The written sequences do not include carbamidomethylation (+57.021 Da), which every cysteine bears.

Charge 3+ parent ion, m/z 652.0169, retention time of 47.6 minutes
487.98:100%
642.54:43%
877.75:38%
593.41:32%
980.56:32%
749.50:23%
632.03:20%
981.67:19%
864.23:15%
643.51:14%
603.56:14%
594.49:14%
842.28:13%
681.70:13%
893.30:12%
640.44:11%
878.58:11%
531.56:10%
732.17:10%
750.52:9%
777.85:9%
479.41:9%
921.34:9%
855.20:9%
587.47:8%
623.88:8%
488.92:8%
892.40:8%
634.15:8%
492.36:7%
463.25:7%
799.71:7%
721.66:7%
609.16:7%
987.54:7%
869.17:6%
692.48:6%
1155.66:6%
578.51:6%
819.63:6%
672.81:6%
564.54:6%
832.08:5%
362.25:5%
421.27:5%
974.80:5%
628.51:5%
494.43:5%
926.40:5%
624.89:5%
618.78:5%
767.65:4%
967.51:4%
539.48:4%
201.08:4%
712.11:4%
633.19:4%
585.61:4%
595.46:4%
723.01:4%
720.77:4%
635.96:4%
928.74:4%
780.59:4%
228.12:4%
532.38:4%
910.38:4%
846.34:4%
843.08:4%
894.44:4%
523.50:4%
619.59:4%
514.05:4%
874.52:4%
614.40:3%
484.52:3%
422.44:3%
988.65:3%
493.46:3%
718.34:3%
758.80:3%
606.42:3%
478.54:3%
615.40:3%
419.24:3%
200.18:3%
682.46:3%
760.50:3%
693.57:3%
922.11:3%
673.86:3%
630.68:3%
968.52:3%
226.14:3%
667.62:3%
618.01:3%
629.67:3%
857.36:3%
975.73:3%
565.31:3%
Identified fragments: {"421.27": "y3", "487.98": "y9++", "492.36": "y4", "493.46": "y4 isotope", "531.56": "y10++", "593.41": "y5", "594.49": "y5 isotope", "603.56": "b11++", "632.03": "b12++", "681.70": "b13++", "692.48": "y6", "693.57": "y6 isotope", "732.17": "b14++", "749.50": "y7", "750.52": "y7 isotope", "777.85": "y14++", "780.59": "b7", "842.28": "y15++", "877.75": "y16++ or y8", "893.30": "b8", "894.44": "b8 isotope", "921.34": "y17++", "980.56": "b9", "981.67": "b9 isotope"}
Assignment: LSAELEHISPQGVTAFVR [99%]
Chemical formula: C87H140N24O27; Calculated monoisotopic mass: 1953.0320 Da; Mass error: -1.6 ppm; Bonds covered: 11 of 17; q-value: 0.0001; Source protein: RNA-editing substrate-binding complex 6 protein domain-containing protein (Tb11.02.5390, Q384R6); Protein's organism: Trypanosoma brucei

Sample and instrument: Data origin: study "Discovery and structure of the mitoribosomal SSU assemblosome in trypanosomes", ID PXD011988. The material is from Trypanosoma brucei brucei TREU927. Conditions of this sample: strain: TREU927; material: affinity-purified mitoribosomal small subunit assembly intermediate. Protease for the digest: trypsin. MS used: LTQ Orbitrap Elite. Fragment tolerance: 0.5 m/z.